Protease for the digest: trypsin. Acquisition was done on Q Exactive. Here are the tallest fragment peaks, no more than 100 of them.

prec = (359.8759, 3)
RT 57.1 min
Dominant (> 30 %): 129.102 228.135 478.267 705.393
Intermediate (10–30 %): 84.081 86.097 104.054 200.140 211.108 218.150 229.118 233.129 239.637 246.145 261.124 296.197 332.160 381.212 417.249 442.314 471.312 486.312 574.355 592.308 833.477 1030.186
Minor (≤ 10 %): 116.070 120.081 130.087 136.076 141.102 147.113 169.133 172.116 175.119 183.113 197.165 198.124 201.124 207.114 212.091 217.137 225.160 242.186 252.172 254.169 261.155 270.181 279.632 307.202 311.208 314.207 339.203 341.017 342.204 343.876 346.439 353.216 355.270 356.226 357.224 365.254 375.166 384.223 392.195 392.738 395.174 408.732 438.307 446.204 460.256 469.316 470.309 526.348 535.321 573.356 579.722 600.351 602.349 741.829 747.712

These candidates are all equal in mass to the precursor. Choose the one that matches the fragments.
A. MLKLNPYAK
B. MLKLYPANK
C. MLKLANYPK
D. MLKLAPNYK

Answer: A, MLKLNPYAK.

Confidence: 0.99
Interpreted peaks: imm K-NH3 84.081, imm L/I 86.097, imm M 104.054, y1-H2O 129.102, y1-NH3 130.087, imm Y 136.076, y1 147.113, y2-H2O 200.140, y2-NH3 201.124, a2 217.137, y2 218.150, internal LN 228.135, internal PY-CO 233.129, y4++ 239.637, internal LK 242.186, internal PY 261.124, internal PYA 332.160, internal LKL 355.270, internal NPY 375.166, y3 381.212, y7-NH3++ 408.732, y7++ 417.249, internal NPYA 446.204, y4-H2O 460.256, internal LKLN 469.316, y4 478.267, b4 486.312, y5 592.308, b5 600.351, y6 705.393, y7 833.477